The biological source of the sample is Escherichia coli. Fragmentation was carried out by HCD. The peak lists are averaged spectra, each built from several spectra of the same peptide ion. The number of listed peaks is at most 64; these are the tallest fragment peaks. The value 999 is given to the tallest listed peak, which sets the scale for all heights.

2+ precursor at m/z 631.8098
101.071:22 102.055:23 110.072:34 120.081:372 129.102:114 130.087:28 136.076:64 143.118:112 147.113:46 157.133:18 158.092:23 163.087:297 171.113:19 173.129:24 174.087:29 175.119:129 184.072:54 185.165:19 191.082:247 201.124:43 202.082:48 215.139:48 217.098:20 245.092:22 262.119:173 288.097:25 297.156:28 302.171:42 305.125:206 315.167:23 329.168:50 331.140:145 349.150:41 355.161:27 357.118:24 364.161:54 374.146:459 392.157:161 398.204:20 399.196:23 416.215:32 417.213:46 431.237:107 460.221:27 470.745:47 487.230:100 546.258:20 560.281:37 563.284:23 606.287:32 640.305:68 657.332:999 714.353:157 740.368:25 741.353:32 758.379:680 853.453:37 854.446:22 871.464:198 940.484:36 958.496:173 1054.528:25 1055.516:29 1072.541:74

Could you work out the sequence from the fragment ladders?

The 2+ precursor at m/z 631.8098 corresponds to a neutral mass of 1261.605 Da.

From a start of water plus a proton (19.018), the y ions read from the C-terminal end:
y1 175.119: +156.101 = R
y3 431.237: +256.118 = perhaps Q + Q
y4 560.281: +129.044 = E
y5 657.332: +97.051 = P
y6 758.379: +101.047 = T
y7 871.464: +113.085 = L/I
y8 958.496: +87.032 = S
y9 1072.541: +114.045 = N
What remains between the final y ion and the whole peptide (MH+)? 190.07 = F with the terminal +43.01

Here is the b series, read from the N-terminus and starting from a proton (1.007):
b1 191.082: +190.075 = F with the terminal +43.01
b2 305.125: +114.043 = N
b3 392.157: +87.032 = S
b5 606.287: +214.130 = perhaps L/I + T (order unknown)

That gives (carb)-FNSLTPE[256.118 Da]R; these steps do not settle the rest. Leu and Ile weigh the same, so both are written L.

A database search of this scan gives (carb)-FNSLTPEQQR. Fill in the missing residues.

256.118 Da is QQ, whose residues add up to 256.117.
Peptide mass: 1261.605 Da (calculated).

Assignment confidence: 0.99
Fragment ions: 657.332 -> y5, 758.379 -> y6, 374.146 -> b3-H2O, 120.081 -> immonium F, 163.087 -> a1, 191.082 -> b1, 305.125 -> b2, 871.464 -> y7, 958.496 -> y8, 392.157 -> b3, 175.119 -> y1, 431.237 -> y3, 487.230 -> b4-H2O, 1072.541 -> y9, 640.305 -> y5-NH3, 364.161 -> a3, 184.072 -> internal-NS-H2O, 329.168 -> y5++, 215.139 -> internal-LT, 202.082 -> internal-NS, 470.745 -> y8-H2O++, 201.124 -> internal-SL, 302.171 -> internal-SLT, 560.281 -> y4, 853.453 -> y7-H2O, 940.484 -> y8-H2O, 606.287 -> b5, 416.215 -> internal-NSLT, 741.353 -> y6-NH3, 174.087 -> internal-NS-CO, 1055.516 -> y9-NH3, 297.156 -> internal-NSL-H2O, 355.161 -> internal-PEQ, 740.368 -> y6-H2O, 288.097 -> b2-NH3, 1054.528 -> y9-H2O, 173.129 -> internal-SL-CO, 102.055 -> immonium E, 315.167 -> internal-NSL, 158.092 -> y1-NH3, 101.071 -> immonium Q, 854.446 -> y7-H2O isotope